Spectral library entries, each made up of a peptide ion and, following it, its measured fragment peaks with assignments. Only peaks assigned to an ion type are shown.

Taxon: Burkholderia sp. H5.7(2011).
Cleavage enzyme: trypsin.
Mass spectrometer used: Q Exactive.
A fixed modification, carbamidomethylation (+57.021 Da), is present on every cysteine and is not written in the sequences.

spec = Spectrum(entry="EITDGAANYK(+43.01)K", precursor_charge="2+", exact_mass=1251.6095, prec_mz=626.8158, mass_to_charge=[102.055,129.103,130.087,136.076,147.113,215.139,225.124,243.134,274.104,318.213,326.171,481.276,498.221,578.297,649.331,666.356,720.364,737.393,777.391,794.417,892.421,909.444,993.461,1010.491], RelativeIntensity=[6,22,8,8,18,100,12,18,13,9,15,8,10,7,11,20,5,8,11,21,10,13,14,23], ion=["a1","y1-18","y1-17","imm(Y)","y1","a2","b2-18","b2","int TDG","y2","b3-18","y3","b5-18","y4-17","y5-17","y5","y6-17","y6","y7-17","y7","y8-17","y8","y9-17","y9"])
Confidence: fairly confident